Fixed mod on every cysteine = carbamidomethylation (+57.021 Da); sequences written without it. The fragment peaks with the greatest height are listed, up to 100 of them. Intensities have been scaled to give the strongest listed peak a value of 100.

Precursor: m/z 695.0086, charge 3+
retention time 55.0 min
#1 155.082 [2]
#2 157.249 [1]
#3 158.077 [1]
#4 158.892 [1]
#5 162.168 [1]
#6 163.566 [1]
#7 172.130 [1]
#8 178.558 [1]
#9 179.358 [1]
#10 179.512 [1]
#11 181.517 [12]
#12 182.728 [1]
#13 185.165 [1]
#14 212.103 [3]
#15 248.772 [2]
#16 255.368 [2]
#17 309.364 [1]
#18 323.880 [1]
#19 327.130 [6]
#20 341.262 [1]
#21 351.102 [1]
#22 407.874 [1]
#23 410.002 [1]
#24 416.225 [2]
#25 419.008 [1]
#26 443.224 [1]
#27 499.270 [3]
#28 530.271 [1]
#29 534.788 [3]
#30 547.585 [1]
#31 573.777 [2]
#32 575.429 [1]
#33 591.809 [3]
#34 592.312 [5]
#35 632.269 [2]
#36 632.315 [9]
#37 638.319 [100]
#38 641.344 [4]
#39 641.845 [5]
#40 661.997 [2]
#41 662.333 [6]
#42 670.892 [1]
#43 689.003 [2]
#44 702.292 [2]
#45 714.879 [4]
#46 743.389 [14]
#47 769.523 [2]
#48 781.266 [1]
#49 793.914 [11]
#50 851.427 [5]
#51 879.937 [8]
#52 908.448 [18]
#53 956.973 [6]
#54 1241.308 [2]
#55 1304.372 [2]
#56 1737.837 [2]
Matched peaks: 212.103 [internal-PGG]; 327.130 [internal-PGGD]; 416.225 [y4]; 499.270 [y9++]; 534.788 [y10++]; 591.809 [y11++]; 638.319 [y19+++]; 641.344 [y12++]; 641.845 [y12++ isotope]; 661.997 [y20+++]; 689.003 [precursor-H2O+++]; 714.879 [y13++]; 743.389 [y14++]; 793.914 [y15++]; 851.427 [y16++]; 879.937 [y17++]; 908.448 [y18++]; 956.973 [y19++]
Likeliest peptide: (ac)-GAPGGDTGFVNAPWAARPSGR
P(correct): 0.99
Modifications: acetylation on the N-terminus | Elemental formula: C91H135N29O28 | Theoretical neutral mass: 2082.0031 Da | Error: +0.4 ppm | Share of listed intensity explained: 72% | Backbone bonds with an ion: 13 of 20 | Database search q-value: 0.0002 | From protein: Uncharacterized protein (CHLRE_03g171800v5, A8IEJ6) | Protein positions: 2-22 | Organism: Chlamydomonas reinhardtii | Order not shown by the fragments: P13-R17, P18-R21

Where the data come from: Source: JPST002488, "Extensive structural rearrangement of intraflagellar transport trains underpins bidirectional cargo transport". The sample was taken from Chlamydomonas reinhardtii. Conditions of this sample: strain: CC-4422 (dhc1b-3, mt+); genotype: dhc1b-3 temperature-sensitive dynein-2 heavy chain mutant; material: cilia; treatment: 34 °C for 10 hours, in situ DSSO cross-linking; medium: Tris-acetate-phosphate (TAP); extract: DSSO cross-linked peptides, size exclusion chromatography fraction; fraction: SEC C4. Peptides were produced with trypsin as the protease. The experiment used Orbitrap Eclipse as its mass spectrometer.